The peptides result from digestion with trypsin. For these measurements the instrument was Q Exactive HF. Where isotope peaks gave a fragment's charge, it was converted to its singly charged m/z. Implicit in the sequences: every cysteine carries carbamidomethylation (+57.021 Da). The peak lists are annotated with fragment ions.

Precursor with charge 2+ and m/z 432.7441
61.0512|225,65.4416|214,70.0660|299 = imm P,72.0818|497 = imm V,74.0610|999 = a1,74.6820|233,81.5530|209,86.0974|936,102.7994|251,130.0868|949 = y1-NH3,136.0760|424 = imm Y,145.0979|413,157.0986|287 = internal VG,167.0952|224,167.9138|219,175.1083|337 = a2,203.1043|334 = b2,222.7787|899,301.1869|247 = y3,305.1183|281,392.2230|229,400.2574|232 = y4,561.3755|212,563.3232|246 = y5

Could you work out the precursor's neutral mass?
The neutral mass is 863.474 Da, from (m/z − 1.00728) × 2.

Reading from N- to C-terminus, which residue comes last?
Lysine, K.

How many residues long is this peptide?
Length: 8 residues.

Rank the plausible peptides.
TTVYVGPK - secure, 99%